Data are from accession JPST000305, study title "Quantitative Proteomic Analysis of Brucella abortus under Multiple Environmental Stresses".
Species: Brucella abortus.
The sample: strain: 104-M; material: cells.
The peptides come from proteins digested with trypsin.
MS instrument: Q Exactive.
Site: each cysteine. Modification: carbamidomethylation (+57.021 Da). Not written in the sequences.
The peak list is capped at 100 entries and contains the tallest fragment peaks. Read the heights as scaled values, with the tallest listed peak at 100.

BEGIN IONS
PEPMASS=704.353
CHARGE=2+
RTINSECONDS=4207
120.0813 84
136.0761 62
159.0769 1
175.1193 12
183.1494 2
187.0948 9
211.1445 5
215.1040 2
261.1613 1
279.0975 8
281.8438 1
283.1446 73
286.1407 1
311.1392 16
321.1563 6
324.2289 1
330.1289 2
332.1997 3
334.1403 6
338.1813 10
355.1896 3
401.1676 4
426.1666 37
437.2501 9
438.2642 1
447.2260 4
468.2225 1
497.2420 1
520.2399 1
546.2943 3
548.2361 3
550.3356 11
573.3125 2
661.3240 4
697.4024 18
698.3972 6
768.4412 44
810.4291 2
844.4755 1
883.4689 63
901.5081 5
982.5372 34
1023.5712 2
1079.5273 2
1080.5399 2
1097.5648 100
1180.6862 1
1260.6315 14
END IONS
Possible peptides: {"FYDVDAFLVYR": "secure, 99%"}
Modifications: none
Molecular formula: C69H94N14O18
Calculated monoisotopic mass: 1406.6871 Da
Share of listed intensity explained: 91%
Backbone bonds with an ion: 10 of 10
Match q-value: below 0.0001
Protein: Protein HflC (hflC, Q57CB2)
Residues: 88-98
Taxon: Brucella abortus
Neutral mass: 1406.691 Da
Order taken from the database: none
Matched peaks: 1097.5648 is y(9) | 120.0813 is F immonium | 283.1446 is a(2) | 883.4689 is y(7) | 136.0761 is Y immonium | 768.4412 is y(6) | 426.1666 is b(3) | 982.5372 is y(8) | 697.4024 is y(5) | 311.1392 is b(2) | 1260.6315 is y(10) | 175.1193 is y(1) | 550.3356 is y(4) | 338.1813 is y(2) | 437.2501 is y(3) | 279.0975 is int. YD | 334.1403 is int. DAF | 321.1563 is y(2)-NH3 | 447.2260 is int. DAFL | 401.1676 is int. DVDA | 332.1997 is int. AFL | 215.1040 is int. DV | 1080.5399 is y(9)-NH3 | 330.1289 is int. DVD | 261.1613 is int. FL | 286.1407 is int. VDA